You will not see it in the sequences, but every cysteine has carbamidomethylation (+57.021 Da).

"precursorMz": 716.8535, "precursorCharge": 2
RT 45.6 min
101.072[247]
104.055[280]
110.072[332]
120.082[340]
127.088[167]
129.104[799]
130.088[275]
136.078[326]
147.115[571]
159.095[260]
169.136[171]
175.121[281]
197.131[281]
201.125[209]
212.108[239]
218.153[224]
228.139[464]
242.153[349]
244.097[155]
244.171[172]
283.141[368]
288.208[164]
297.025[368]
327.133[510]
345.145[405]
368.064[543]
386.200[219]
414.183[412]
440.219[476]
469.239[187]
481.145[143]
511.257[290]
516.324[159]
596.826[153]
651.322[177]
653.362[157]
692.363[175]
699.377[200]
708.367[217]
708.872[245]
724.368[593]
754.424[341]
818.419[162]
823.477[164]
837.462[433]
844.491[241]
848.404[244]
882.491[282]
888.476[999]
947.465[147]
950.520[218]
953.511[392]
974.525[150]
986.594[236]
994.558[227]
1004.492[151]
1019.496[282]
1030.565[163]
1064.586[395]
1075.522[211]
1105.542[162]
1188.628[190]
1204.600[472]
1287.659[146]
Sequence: MPNAMPVSELTDK - 0.80
Fragment ions: 104.055 immonium M, 129.104 y(1)-H2O, 130.088 y(1)-NH3, 147.115 y(1), 414.183 b(4), 651.322 y(12)^2+, 692.363 y(6), 888.476 y(8), 1019.496 y(9), 1204.600 y(11)

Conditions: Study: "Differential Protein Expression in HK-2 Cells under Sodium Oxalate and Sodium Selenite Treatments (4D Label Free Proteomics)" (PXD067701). Sampled organism(s): Homo sapiens. Sample details: strain: HK-2; material: cells; treatment: sodium oxalate. Peptides were produced with trypsin as the protease. These are HCD spectra acquired on Q Exactive.